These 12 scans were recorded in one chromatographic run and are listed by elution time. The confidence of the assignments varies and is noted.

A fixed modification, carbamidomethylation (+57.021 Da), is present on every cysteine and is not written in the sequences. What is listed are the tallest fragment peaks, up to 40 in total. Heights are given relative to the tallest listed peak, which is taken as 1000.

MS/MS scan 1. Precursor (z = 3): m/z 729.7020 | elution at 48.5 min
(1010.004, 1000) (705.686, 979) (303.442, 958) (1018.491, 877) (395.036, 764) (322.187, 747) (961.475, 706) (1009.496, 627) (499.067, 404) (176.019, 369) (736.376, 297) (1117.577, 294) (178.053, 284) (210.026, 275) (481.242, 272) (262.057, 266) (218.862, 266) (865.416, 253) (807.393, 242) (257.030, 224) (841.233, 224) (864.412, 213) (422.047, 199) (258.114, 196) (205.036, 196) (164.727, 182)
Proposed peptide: APGGSGVDKKGDVGPGAGEVEFR as its M+1 isotope (probable)
Modifications: none; Molecular formula: C93H148N28O33
What each peak is: 322.187: y2 | 481.242: y9²⁺ | 705.686: y22³⁺ | 736.376: y6 | 807.393: y7 | 864.412: y8 | 865.416: y8+i | 961.475: y9 | 1009.496: y21²⁺ | 1010.004: y21²⁺+i | 1018.491: y10 | 1117.577: y11

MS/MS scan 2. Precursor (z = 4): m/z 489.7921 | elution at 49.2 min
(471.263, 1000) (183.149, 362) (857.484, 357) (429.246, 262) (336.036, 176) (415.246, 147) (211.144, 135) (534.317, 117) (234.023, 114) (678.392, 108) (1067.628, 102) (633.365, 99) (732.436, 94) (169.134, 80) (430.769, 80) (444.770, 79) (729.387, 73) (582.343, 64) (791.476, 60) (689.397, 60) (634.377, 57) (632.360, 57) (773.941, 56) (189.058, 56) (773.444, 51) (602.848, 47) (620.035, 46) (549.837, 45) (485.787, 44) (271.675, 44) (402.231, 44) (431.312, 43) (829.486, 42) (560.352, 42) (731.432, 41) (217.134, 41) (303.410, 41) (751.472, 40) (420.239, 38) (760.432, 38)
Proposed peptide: VAVSAIPAFQLPNKSRQK as its M+2 isotope (unlikely)
What each peak is: 420.239: y7-H2O²⁺ | 429.246: y7²⁺ | 485.787: y8²⁺ | 760.432: y6 | 857.484: y7

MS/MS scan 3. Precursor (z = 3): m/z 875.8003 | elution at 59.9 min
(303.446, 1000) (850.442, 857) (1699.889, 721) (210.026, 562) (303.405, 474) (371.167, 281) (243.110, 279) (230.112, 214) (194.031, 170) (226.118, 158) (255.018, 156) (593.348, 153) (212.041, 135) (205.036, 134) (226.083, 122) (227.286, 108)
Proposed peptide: NQQVTQLLPQGETDAATAEQLKLK as its M+1 isotope (possible)
What each peak is: 226.083: b2-NH3 | 226.118: internal-PQ | 230.112: internal-TQ | 243.110: b2 | 371.167: b3 | 850.442: y16²⁺ | 1699.889: y16

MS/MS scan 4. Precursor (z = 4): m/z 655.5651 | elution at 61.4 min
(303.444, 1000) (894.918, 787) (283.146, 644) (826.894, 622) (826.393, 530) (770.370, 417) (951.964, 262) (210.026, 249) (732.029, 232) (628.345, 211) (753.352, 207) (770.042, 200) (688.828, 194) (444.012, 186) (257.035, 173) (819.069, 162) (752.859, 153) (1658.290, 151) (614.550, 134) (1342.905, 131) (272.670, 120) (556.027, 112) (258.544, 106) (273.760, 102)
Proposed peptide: YFDYKIHFQGWNSSWDRNVR as its M+1 isotope (probable)
Modifications: none; Molecular formula: C122H164N34O32
What each peak is: 272.670: y4²⁺ | 283.146: a2 | 614.550: y19⁴⁺ | 688.828: y11²⁺ | 752.859: y12²⁺ | 770.042: y18³⁺ | 770.370: y18³⁺+i | 819.069: y19³⁺ | 826.393: y13²⁺ | 826.894: y13²⁺+i | 894.918: y14²⁺

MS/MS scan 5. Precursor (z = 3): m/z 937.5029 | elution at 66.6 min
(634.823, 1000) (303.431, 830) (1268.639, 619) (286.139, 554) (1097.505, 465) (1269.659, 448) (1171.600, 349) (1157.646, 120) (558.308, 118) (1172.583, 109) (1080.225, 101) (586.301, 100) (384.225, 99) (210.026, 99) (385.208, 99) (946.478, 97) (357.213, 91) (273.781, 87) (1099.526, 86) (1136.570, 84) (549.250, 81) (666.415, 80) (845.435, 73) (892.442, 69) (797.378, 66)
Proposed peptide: GIDVPDIKLVVQYTPPQTTADFVHR as its M+1 isotope (probable)
Modifications: none; Molecular formula: C128H201N33O38
What each peak is: 286.139: b3 | 357.213: a4 | 385.208: b4 | 558.308: y4 | 586.301: y10²⁺ | 634.823: y11²⁺ | 666.415: internal-PDIKLV | 845.435: y7 | 946.478: y8 | 1171.600: y10 | 1268.639: y11

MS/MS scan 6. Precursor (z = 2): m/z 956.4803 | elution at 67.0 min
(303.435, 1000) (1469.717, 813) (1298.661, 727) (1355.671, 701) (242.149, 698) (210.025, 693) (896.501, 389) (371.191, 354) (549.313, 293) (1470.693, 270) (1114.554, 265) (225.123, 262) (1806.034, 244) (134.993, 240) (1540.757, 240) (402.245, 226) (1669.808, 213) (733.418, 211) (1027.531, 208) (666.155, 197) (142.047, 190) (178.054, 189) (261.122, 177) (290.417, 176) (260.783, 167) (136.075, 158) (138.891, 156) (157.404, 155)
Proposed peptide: LQEANGPSSMYALFLNR as its M+1 isotope (confident)
Modifications: none; Molecular formula: C84H131N23O26S
What each peak is: 136.075: Y immonium | 225.123: b2-NH3 | 242.149: b2 | 371.191: b3 | 402.245: y3 | 549.313: y4 | 896.501: y7 | 1027.531: y8 | 1114.554: y9 | 1298.661: y11 | 1355.671: y12 | 1469.717: y13 | 1540.757: y14 | 1669.808: y15

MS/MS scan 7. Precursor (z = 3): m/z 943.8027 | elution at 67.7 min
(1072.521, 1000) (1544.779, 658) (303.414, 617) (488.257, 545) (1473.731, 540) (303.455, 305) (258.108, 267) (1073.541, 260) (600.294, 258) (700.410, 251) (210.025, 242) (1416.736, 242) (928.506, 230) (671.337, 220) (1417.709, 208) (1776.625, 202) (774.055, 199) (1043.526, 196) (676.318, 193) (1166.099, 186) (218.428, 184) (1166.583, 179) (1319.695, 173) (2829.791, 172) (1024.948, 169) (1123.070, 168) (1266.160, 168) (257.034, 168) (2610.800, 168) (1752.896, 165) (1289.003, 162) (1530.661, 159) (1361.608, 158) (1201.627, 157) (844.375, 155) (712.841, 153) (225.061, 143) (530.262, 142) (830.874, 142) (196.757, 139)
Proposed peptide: AVAGEASVPFFHAAGPEFDEVLVGQGAR as its M+1 isotope (probable)
Modifications: none; Molecular formula: C128H190N34O39
What each peak is: 258.108: internal-AGE | 488.257: y5 | 600.294: internal-PFFHA | 700.410: y7 | 928.506: y9 | 1072.521: y20²⁺ | 1416.736: y13 | 1473.731: y14 | 1544.779: y15 | 1752.896: y17

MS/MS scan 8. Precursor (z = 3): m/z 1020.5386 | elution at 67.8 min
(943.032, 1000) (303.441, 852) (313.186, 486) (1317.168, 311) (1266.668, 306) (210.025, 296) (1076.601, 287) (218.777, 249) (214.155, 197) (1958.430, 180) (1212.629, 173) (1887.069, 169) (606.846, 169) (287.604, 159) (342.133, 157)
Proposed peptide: IAQITNSTTEDPQINEKVTLLLTMTQR as its M+1 isotope (possible); else IAQITN[Deamidated]STTEDPQINEKVTLLLTMTQR (unlikely)
A deamidated peptide is hard to tell from a heavier isotope of the unmodified one.
What each peak is under the best match: 313.186: b3 | 943.032: y16²⁺ | 1076.601: y9 | 1266.668: y22²⁺ | 1317.168: y23²⁺

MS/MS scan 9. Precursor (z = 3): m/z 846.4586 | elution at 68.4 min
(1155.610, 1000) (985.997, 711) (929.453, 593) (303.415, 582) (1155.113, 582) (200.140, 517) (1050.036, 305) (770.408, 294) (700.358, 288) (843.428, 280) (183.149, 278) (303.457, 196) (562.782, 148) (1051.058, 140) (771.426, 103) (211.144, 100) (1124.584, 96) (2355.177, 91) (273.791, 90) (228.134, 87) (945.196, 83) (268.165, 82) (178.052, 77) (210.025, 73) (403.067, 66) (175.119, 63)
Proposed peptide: NIPIKLGDFSVIDTEFSSIRER as its M+1 isotope (probable)
Modifications: none; Molecular formula: C113H182N30O36
What each peak is: 175.119: y1 | 183.149: internal-IP-CO | 200.140: a2 | 211.144: internal-IP | 228.134: b2 | 562.782: y9²⁺ | 770.408: y20³⁺ | 843.428: y14²⁺ | 929.453: y16²⁺ | 985.997: y17²⁺ | 1050.036: y18²⁺ | 1155.113: y20²⁺ | 1155.610: y20²⁺+i

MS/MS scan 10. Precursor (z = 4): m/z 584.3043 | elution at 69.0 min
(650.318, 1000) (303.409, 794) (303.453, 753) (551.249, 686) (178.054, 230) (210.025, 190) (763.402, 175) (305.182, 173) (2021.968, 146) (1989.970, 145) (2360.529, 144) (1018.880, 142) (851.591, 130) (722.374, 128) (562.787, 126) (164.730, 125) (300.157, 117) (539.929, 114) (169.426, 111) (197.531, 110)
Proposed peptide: KDLTQDKLEELEQIVMDSAK as its M+1 isotope (possible)
What each peak is: 305.182: y3 | 551.249: y5 | 650.318: y6 | 763.402: y7

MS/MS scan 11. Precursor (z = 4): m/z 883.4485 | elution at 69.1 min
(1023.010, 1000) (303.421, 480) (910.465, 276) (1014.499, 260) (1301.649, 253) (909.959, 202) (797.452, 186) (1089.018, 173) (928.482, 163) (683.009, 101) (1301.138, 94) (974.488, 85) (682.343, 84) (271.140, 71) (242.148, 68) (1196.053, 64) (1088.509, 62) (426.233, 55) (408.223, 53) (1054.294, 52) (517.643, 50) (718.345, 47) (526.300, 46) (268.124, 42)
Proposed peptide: ATLQIGNVMPLSQMPEGTIICNLEEKTGDRGR as its M+2 isotope (possible)
What each peak is: 242.148: internal-LQ | 271.140: internal-GNV | 426.233: internal-PLSQ | 682.343: y18³⁺ | 797.452: b8 | 909.959: y16²⁺ | 910.465: b9-H2O | 928.482: b9 | 974.488: y17²⁺ | 1014.499: y18-NH3²⁺ | 1023.010: y18²⁺ | 1088.509: y19²⁺ | 1089.018: y19²⁺+i | 1196.053: y21²⁺ | 1301.138: y23²⁺ | 1301.649: y23²⁺+i

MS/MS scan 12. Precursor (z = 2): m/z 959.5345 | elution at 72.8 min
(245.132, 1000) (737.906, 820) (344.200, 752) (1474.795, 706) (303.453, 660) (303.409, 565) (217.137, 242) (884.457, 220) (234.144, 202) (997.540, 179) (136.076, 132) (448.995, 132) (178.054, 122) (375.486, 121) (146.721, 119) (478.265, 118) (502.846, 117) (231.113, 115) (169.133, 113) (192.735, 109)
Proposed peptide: IMVVPPAKDFIDIMLSK as its M+1 isotope (probable)
Modifications: none; Molecular formula: C89H149N19O23S2
What each peak is: 217.137: a2 | 234.144: y2 | 245.132: b2 | 344.200: b3 | 478.265: y4 | 737.906: y13²⁺ | 1474.795: y13

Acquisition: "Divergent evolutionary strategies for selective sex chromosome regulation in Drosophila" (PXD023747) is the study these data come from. The origin of the sample is Drosophila virilis. Peptides were generated by digestion with trypsin. Fragmentation by HCD; spectra measured on Q Exactive HF.